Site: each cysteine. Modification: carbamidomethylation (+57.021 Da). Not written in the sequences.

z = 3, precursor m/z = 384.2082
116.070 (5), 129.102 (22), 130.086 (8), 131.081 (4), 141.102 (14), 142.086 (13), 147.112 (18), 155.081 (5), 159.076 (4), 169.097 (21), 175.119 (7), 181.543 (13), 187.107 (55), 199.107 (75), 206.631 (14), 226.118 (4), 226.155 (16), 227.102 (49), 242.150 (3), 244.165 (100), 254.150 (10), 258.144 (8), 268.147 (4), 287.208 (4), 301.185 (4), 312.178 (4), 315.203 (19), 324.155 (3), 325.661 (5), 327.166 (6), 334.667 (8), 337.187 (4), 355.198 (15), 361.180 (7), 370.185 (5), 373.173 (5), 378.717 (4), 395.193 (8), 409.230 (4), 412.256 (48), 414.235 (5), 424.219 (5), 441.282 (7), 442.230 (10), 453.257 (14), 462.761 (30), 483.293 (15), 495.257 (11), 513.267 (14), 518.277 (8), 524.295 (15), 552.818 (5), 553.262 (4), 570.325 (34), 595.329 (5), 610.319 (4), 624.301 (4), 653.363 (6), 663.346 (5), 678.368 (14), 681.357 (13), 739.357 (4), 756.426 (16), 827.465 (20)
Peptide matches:
1. PEPSK(+42.01)SAPAPK 0.99
Modified residues: acetylation on K5 | Monoisotopic mass: 1149.6030 Da | Explained intensity: 70% | Backbone bonds with an ion: 8 of 10 | Neutral mass: 1149.603 Da
Assigned peaks: 129.102 y(1)-H2O; 130.086 y(1)-NH3; 131.081 int(SA-CO); 141.102 int(AP-CO); 147.112 y(1); 159.076 int(SA); 169.097 int(AP); 199.107 a(2); 206.631 y(4)^2; 226.155 y(2)-H2O; 227.102 b(2); 242.150 y(5)^2; 244.165 y(2); 258.144 int(SK(+42.01)); 315.203 y(3); 324.155 b(3); 325.661 b(6)-H2O^2; 327.166 int(SAPA); 334.667 b(6)^2; 337.187 int(APAP); 355.198 int(PSK(+42.01)); 361.180 b(7)-H2O^2; 370.185 b(7)^2; 412.256 y(4); 414.235 y(8)^2; 442.230 int(PSK(+42.01)S); 462.761 y(9)^2; 483.293 y(5); 513.267 int(PSK(+42.01)SA); 518.277 y(10)-H2O^2; 570.325 y(6); 610.319 int(PSK(+42.01)SAP); 739.357 b(7); 827.465 y(8)

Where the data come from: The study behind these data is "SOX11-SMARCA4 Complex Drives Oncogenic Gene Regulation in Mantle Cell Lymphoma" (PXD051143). Sample: Homo sapiens. Experimental condition: strain: JVM2; material: nuclear protein extract; genotype: BioID2 only (control); treatment: doxycycline 0.1 ug/mL and biotin 50 uM; time: 24 h; extract: streptavidin pull-down of biotinylated proteins. Digestion of the proteins employed trypsin. The mass spectrometer used was Orbitrap Fusion Lumos, with HCD as the fragmentation method.